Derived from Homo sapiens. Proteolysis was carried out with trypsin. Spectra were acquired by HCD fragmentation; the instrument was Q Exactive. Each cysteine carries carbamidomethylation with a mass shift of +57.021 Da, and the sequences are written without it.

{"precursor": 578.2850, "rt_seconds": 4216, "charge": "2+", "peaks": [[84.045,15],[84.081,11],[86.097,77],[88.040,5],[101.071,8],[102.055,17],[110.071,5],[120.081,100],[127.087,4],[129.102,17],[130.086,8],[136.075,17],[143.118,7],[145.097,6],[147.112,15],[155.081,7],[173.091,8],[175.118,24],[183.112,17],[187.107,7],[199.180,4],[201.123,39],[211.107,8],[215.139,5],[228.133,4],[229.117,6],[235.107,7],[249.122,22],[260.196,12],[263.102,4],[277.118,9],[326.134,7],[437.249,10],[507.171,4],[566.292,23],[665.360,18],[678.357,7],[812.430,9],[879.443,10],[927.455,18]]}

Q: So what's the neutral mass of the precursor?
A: 1154.555 Da, i.e. (m/z − 1.00728) × 2.

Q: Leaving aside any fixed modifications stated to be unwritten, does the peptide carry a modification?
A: No, nothing to report.

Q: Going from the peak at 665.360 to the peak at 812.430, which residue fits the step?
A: The spacing comes out at 147.070. That corresponds to phenylalanine (F), residue mass 147.068.

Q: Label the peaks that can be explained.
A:
175.118,y1 +R
437.249,y3 +YV
566.292,y4 +E
665.360,y5 +V
812.430,y6 +F
927.455,y7 +D
229.117,b2 +EV
211.107,b2-H2O
326.134,b3-H2O
102.055,a1
201.123,a2
235.107,internal DF-CO
263.102,internal DF
84.045,E-H2O immonium
88.040,D immonium
120.081,F immonium
136.075,Y immonium

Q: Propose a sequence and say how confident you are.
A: EVDFVEYVR
Assignment confidence: near certain, 99%

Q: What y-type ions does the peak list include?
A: y1, y3, y4, y5, y6 and y7.

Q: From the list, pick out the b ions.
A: b2.